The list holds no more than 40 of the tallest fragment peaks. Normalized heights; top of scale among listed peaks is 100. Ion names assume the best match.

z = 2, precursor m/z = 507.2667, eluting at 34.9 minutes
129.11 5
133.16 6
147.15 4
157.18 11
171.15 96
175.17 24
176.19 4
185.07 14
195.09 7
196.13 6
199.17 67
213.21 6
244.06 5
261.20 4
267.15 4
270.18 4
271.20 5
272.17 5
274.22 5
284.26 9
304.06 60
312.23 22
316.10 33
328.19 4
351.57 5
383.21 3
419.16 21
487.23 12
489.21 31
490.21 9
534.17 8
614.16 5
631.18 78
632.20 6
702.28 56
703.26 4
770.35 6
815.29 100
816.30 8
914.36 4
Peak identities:
175.17 → y1
304.06 → y2
419.16 → y3
534.17 → y4
631.18 → y5
316.10 → y5++
702.28 → y6
351.57 → y6++
815.29 → y7
914.36 → y8
199.17 → b2
312.23 → b3
383.21 → b4
157.18 → y1-H2O
614.16 → y5-NH3
171.15 → a2
284.26 → a3
632.20 → y5 isotope
703.26 → y6 isotope
816.30 → y7 isotope
Call: VVIAPDDER
Match probability: 99%
Alternatives: -
Formula: C43H72N12O16; Bonds covered: 8 of 8; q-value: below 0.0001; Measured neutral mass: 1012.519 Da; Order not shown by the fragments: none

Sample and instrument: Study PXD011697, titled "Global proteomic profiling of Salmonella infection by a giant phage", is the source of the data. Material from Salmonella phage SPN3US was analysed. Sample details: material: cells; medium: M9CA medium with glucose. Proteins were digested with trypsin. Spectra were acquired on Orbitrap Fusion Lumos. Fragment masses are of low resolution, good to about 0.5 m/z.